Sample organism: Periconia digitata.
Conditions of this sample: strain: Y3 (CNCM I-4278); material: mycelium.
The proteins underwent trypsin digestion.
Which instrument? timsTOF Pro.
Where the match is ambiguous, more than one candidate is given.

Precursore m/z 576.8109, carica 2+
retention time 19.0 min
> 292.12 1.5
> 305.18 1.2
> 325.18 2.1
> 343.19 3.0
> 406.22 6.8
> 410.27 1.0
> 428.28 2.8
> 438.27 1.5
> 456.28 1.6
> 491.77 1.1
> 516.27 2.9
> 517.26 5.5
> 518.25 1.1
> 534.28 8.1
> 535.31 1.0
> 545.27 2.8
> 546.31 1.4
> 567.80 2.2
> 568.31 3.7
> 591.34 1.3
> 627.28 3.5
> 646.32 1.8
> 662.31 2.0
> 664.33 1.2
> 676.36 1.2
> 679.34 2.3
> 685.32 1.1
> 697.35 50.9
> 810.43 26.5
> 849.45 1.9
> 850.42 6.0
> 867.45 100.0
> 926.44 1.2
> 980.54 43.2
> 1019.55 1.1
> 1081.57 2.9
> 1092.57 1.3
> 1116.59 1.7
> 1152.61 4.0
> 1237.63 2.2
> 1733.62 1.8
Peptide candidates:
  ATLGLYQTTGK (prob. 0.99)
Chemical formula: C51H85N13O17
Monoisotopic mass: 1151.6186 Da
Mass error: -9.9 ppm
Bond coverage: 8 of 10
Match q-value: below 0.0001
Taxon: Periconia digitata
Residues the ladder does not order: T9-K11
Fragment matches:
> 292.12 1.5 ?
> 305.18 1.2 y3
> 325.18 2.1 b4-H2O
> 343.19 3.0 b4
> 406.22 6.8 y4
> 410.27 1.0 ?
> 428.28 2.8 a5
> 438.27 1.5 b5-H2O
> 456.28 1.6 b5
> 491.77 1.1 ?
> 516.27 2.9 y5-H2O
> 517.26 5.5 y5-NH3
> 518.25 1.1 ?
> 534.28 8.1 y5
> 535.31 1.0 ?
> 545.27 2.8 ?
> 546.31 1.4 ?
> 567.80 2.2 parent-H2O++
> 568.31 3.7 ?
> 591.34 1.3 ?
> 627.28 3.5 ?
> 646.32 1.8 ?
> 662.31 2.0 ?
> 664.33 1.2 ?
> 676.36 1.2 ?
> 679.34 2.3 y6-H2O
> 685.32 1.1 ?
> 697.35 50.9 y6
> 810.43 26.5 y7
> 849.45 1.9 y8-H2O
> 850.42 6.0 y8-NH3
> 867.45 100.0 y8
> 926.44 1.2 ?
> 980.54 43.2 y9
> 1019.55 1.1 ?
> 1081.57 2.9 y10
> 1092.57 1.3 ?
> 1116.59 1.7 ?
> 1152.61 4.0 parent
> 1237.63 2.2 ?
> 1733.62 1.8 ?